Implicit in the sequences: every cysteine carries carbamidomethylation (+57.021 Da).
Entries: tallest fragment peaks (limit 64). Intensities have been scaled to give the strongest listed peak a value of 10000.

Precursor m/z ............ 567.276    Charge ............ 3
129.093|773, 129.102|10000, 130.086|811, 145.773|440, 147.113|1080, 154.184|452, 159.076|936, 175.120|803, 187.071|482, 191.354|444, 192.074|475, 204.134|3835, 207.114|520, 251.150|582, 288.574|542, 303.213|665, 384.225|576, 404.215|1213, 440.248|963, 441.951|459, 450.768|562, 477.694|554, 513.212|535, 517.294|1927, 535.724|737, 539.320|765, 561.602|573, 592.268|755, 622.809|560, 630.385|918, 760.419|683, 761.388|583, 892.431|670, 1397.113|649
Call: ASGNHHEAEHLIAEGK, probability 0.90
Mods: none | Formula: C71H110N24O25 | Calculated monoisotopic mass: 1698.8074 Da | Explained intensity: 64% | Bond coverage: 7 of 15 | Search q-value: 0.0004 | From protein: Uncharacterized protein (TRIADDRAFT_59511, B3S5L9)
Peak assignments: y1 +K at 147.11; y2 +G at 204.13; y4 +AE at 404.22; y5 +I at 517.29; y6 +L at 630.39; y7²⁺ +H at 384.23; b2 +AS at 159.08; b10²⁺ at 535.72; b11²⁺ +L at 592.27; y1-H2O at 129.10; y1-NH3 at 130.09; precursor-NH3³⁺ at 561.60

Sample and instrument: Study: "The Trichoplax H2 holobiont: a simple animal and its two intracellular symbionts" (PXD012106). The biological material was derived from Trichoplax sp. H2. The protein sample was treated with trypsin for digestion. The mass spectrometer used was Q Exactive, with HCD as the fragmentation method.